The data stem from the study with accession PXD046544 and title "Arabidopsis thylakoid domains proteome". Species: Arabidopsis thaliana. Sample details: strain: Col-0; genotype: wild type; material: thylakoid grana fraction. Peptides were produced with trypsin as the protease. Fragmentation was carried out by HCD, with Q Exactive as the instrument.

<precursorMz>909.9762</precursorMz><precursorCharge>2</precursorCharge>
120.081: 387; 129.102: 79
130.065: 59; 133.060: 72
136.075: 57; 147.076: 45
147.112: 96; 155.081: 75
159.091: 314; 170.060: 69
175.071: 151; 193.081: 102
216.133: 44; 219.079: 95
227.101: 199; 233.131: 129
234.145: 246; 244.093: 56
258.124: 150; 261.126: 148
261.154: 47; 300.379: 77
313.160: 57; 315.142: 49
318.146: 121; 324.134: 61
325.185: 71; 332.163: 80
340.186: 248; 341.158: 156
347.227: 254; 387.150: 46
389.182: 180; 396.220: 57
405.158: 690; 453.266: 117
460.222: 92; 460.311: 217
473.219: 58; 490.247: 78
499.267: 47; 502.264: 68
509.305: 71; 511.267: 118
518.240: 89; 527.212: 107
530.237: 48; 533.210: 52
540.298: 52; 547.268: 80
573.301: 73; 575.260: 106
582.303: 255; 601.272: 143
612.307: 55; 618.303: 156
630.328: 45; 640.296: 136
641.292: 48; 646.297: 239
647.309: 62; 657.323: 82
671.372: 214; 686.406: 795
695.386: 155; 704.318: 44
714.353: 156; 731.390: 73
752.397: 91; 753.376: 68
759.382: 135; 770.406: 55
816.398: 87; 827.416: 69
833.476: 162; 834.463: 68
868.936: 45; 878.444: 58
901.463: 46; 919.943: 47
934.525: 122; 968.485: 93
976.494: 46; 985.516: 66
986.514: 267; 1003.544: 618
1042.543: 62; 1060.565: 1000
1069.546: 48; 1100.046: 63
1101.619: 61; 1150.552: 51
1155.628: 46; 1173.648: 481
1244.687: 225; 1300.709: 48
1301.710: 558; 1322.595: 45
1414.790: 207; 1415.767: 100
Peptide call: no peptide assigned